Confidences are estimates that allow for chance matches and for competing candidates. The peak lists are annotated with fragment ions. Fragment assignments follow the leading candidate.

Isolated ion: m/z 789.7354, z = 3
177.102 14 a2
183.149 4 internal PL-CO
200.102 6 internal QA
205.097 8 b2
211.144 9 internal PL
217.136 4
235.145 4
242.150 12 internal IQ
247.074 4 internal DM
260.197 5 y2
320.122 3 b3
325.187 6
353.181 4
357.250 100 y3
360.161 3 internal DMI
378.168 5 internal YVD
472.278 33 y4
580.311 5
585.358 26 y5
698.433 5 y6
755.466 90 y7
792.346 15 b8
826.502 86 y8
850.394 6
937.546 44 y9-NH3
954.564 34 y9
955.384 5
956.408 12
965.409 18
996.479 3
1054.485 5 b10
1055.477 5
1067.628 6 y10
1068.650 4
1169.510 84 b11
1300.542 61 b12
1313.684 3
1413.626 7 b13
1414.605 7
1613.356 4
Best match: GFDSAKGEYVDMIQAGILDPLK
How sure: 0.99
Mods: none
Elemental formula: C106H167N25O34S
Explained intensity: 88%
Backbone bonds with an ion: 14 of 21
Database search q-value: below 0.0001
Precursor neutral mass: 2366.184 Da
Order taken from the database: G1-F2, S4-E8, Y9-V10, L21-K22

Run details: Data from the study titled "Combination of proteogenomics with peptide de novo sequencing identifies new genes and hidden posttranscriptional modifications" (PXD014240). Organism(s): Sordaria macrospora. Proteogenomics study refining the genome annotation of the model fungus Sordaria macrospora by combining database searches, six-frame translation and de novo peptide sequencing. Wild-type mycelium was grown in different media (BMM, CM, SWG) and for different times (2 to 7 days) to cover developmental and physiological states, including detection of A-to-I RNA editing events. Conditions of this sample: strain: R19027 (wild type); genotype: wild type; genome: PRJNA391581; material: mycelium; time: 7 days; medium: BMM liquid medium; method: trypsin digestion, pH 8. enzyme=trypsin.